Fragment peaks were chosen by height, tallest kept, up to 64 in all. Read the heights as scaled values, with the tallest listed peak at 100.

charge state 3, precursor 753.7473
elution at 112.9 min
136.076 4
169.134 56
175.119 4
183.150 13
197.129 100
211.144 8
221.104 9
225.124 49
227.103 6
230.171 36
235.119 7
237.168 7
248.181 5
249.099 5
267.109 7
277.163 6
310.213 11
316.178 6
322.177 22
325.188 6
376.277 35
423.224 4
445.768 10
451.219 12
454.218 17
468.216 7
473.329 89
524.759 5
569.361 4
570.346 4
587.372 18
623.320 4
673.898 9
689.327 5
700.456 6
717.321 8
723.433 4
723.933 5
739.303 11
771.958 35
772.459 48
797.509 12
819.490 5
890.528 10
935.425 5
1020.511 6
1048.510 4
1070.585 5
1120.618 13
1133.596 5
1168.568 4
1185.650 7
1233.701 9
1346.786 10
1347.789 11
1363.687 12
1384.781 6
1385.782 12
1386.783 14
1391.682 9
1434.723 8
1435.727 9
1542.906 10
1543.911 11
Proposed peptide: [+42.0106]-GDNTSPISVILVSSGSRGNK[+229.1629]
ID confidence: strong
Modified residues: acetylation on the N-terminus and a TMT 6/10/11-plex tag on K20
Calculated monoisotopic mass: 2258.2069 Da
Mass error: +5.8 ppm
Bonds covered: 5 of 19
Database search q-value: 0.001
Source protein: GATOR1 complex protein NPRL3 (Nprl3, Q8VIJ8)
Protein positions: 2-21
Assigned peaks:
ion	m/z
cleaved tag	230.171
y_1	376.277
y_11^2+	673.898
y_12^2+	723.433
y_12^2+ isotope	723.933
y_5-18	772.459
y_9	1120.618
y_10	1233.701
y_11	1346.786
y_11 isotope	1347.789

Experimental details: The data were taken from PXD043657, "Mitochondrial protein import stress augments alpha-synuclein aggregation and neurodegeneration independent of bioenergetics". Source organism: Mus musculus. Conditions of this sample: material: spinal cord, Triton X-100 insoluble fraction; extract: 0.5% Triton X-100 insoluble fraction. Protein digestion was performed with trypsin. Measurements were performed with Orbitrap Fusion Lumos as the instrument.